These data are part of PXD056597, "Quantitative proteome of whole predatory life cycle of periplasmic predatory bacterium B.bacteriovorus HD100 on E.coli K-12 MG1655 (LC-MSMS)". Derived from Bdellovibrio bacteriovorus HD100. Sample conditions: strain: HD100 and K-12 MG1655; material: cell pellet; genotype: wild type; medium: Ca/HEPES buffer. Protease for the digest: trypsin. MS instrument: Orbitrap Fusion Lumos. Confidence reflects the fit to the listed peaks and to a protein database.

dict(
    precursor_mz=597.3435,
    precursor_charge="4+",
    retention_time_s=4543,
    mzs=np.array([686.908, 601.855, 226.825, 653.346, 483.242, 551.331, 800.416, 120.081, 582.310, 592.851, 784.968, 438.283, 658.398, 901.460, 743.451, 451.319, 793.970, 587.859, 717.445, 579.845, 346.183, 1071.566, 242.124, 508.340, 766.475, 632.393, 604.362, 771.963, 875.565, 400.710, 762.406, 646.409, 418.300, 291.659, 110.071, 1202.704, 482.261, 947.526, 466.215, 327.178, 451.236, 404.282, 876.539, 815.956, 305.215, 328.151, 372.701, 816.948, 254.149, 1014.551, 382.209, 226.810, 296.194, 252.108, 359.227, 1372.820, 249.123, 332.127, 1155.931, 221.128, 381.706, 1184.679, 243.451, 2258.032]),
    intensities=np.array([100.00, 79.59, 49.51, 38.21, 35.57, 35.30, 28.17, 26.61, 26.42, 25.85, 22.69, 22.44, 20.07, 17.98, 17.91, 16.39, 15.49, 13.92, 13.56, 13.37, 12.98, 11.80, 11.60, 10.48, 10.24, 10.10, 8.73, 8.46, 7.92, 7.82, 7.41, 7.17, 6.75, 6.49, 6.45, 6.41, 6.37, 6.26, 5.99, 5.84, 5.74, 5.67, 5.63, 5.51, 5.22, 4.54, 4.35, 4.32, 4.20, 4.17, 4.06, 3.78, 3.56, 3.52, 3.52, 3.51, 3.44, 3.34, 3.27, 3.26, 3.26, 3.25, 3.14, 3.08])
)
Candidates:
#1 [TMTpro]-RSTILPETIGLTFAVHNGR (prob. 0.99)
Modifications: a TMTpro tag on the N-terminus | Elemental formula: C100[13C]7H177N29[15N]2O30 | Calculated monoisotopic mass: 2385.3453 Da | Matched intensity: 68% | Bond coverage: 11 of 18 | From protein: Small ribosomal subunit protein uS19 (rpsS, Q6MJ18) | Residues: 37-55 | Organism: Bdellovibrio bacteriovorus | Stretches of unproven order: R1-L5, P6-E7, N17-R19
Explained peaks: 686.908 [b10^2], 601.855 [b8^2], 653.346 [y6], 483.242 [y4], 551.331 [b7^2], 800.416 [y7], 120.081 [imm F], 582.310 [y5], 784.968 [b12-18^2], 438.283 [b5^2], 658.398 [b9^2], 901.460 [y8], 743.451 [b11^2], 793.970 [b12^2], 346.183 [y3], 1071.566 [y10], 242.124 [y4^2], 875.565 [b5], 400.710 [y7^2], 291.659 [y5^2], 110.071 [imm H], 1202.704 [b8], 466.215 [y4-17], 327.178 [y6^2], 451.236 [y8^2], 305.215 [whole tag], 328.151 [internal PET], 1014.551 [y9], 252.108 [internal HN], 1372.820 [b10], 249.123 [internal TF], 221.128 [internal TF-28]